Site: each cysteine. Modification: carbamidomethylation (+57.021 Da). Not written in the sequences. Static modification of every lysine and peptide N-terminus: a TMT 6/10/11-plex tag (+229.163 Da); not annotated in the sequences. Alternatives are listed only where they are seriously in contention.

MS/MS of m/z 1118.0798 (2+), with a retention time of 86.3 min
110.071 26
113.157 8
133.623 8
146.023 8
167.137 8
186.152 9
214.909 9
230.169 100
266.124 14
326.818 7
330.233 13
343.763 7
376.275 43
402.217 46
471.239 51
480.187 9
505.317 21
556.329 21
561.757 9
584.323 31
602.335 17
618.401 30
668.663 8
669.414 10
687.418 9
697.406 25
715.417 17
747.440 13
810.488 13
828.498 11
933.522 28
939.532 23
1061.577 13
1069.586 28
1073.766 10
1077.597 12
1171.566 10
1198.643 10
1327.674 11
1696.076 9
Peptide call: GDS(ph)LILEHQWELEK, 99%
PTMs: phosphorylation on S3
Theoretical neutral mass: 2234.1390 Da
Matched intensity: 66%
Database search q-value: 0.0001
Protein: Kinesin-like protein KIF1B (KIF1B, O60333)
Protein positions: 1485-1498
Neutral mass: 2234.145 Da
Fragment assignments: {"Imm-H": 110.071, "tag ion": 230.169, "internal HQ": 266.124, "y1": 376.275, "b2": 402.217, "b3-H3PO4": 471.239, "y2": 505.317, "b4-H3PO4": 584.323, "y3": 618.401, "b5-H3PO4": 697.406, "y4": 747.440, "b6-H3PO4": 810.488, "y5": 933.522, "b7-H3PO4": 939.532, "y6": 1061.577, "y7": 1198.643, "y8": 1327.674}

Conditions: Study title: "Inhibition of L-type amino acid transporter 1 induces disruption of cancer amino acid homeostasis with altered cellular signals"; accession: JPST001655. Sample species: Homo sapiens. Sample conditions: material: biliary tract cancer cells; strain: KKU-100; time: 15 min; extract: Fe(III)-IMAC phosphopeptide enrichment. The peptides come from proteins digested with trypsin. Spectra from Q Exactive.